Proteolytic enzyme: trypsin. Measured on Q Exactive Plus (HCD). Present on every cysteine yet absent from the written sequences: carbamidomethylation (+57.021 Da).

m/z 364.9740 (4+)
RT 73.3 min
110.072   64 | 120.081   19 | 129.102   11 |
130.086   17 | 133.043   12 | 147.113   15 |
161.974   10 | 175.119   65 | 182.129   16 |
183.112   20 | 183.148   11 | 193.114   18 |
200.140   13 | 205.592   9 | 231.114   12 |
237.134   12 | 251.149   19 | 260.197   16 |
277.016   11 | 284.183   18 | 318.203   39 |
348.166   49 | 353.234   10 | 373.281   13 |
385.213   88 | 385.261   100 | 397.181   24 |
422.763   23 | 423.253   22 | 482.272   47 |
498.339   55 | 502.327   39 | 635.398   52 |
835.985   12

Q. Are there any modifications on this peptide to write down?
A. No reportable modification.

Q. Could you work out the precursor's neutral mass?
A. 1455.867 Da, the result of (m/z minus 1.00728) times 4.

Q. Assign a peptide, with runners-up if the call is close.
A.
1. LRDPLQVHLPLR (confidence 99%)

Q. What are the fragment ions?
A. 175.119 y(1) | 110.072 imm. H | 498.339 y(4) | 635.398 y(5) | 482.272 b(4) | 318.203 y(5) 2+ | 423.253 y(7)-NH3 2+ | 251.149 int. HL | 193.114 b(3) 2+ | 237.134 int. VH

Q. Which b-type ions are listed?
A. b3 and b4.